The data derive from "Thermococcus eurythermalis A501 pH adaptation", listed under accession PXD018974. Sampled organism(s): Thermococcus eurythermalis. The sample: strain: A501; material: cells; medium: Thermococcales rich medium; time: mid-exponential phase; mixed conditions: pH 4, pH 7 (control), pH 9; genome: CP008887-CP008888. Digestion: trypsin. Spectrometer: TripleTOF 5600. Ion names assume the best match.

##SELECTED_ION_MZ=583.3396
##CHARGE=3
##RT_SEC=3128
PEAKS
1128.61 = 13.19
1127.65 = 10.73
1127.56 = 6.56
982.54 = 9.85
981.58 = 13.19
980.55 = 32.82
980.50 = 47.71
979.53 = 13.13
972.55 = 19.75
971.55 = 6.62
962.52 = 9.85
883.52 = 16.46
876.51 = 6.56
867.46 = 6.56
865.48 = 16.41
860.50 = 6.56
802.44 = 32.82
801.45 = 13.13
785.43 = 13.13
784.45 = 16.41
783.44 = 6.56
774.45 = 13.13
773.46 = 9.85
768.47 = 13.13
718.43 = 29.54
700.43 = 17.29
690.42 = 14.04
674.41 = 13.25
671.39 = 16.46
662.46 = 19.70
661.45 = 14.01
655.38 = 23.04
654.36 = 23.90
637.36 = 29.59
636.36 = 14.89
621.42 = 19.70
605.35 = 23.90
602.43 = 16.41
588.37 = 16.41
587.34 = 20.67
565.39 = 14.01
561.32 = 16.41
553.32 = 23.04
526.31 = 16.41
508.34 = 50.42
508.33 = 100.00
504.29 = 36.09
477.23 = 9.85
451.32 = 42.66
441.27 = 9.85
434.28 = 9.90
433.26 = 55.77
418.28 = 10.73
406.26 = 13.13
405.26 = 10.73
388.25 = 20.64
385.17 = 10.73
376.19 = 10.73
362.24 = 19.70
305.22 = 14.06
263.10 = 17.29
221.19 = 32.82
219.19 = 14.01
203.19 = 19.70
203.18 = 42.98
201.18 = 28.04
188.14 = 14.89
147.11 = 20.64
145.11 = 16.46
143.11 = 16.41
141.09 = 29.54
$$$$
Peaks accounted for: y1 +K(itraq8) = 451.32 | y2 +G = 508.34 | y3 +L = 621.42 | y4 +F = 768.47 | y5 +D = 883.52 | b1 +(itraq8)-Q = 433.26 | b2 +A = 504.29 | b3 +T = 605.35 | b4 +L = 718.43 | b5 +F = 865.48 | b6 +D = 980.55 | b7 +F = 1127.56 | y1-NH3 = 434.28 | b3-H2O = 587.34 | b4-H2O = 700.43 | b6-H2O = 962.52 | a1 = 405.26 | internal TLFD = 477.23
Proposed sequence: (itraq8)-QATLFDFLGK(itraq8) (secure)
Monoisotopic mass: 1747.0130 Da | Precursor error: -9.1 ppm | Backbone bonds with an ion: 9 of 9 | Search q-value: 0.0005 | From protein: Replication factor C large subunit (rfcL, A0A097QRD5) | Species: Thermococcus eurythermalis | Precursor neutral mass: 1746.997 Da | Order taken from the database: none